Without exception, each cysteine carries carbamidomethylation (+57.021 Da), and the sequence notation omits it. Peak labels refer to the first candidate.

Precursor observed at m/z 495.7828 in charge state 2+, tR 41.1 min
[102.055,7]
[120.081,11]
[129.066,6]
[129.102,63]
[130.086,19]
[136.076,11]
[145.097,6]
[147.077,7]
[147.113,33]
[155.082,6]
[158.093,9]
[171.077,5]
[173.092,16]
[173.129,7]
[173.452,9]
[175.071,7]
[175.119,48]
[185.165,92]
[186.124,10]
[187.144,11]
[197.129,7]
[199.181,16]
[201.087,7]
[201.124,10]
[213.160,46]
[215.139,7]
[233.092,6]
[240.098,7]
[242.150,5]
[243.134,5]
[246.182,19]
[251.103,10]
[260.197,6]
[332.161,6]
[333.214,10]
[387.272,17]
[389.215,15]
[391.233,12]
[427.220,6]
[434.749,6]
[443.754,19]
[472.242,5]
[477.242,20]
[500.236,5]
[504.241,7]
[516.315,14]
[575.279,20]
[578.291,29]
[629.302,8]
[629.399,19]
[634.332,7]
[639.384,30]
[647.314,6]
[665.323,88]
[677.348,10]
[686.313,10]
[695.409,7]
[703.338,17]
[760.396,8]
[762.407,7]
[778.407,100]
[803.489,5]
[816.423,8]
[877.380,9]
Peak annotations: 175.119: y1, 477.242: y5, 578.291: y6, 665.323: y7, 778.407: y8, 213.160: b2, 158.093: y1-17, 647.314: y7-18, 760.396: y8-18, 185.165: a2, 147.077: internal-SS-28, 173.129: internal-IS-28, 175.071: internal-SS, 201.124: internal-IS
Candidate: VIISTGSSAR
Estimated confidence: 0.99
Modifications: none
Monoisotopic mass: 989.5506 Da
Mass error: +0.5 ppm
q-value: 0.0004
Source protein: Ethanolamine utilization protein EutN/carboxysome structural protein Ccml (eutN, D5RF30)
Taxon: Fusobacterium nucleatum
Measured neutral mass: 989.551 Da

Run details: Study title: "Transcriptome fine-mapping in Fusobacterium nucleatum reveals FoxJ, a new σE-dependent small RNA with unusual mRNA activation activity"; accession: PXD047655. Species: Fusobacterium nucleatum subsp. nucleatum ATCC 23726. Experimental condition: strain: ATCC 23726; material: cells; genome: NZ_CP028109.1. Peptides were produced with trypsin as the protease. Recorded with HCD fragmentation (instrument: Orbitrap Fusion).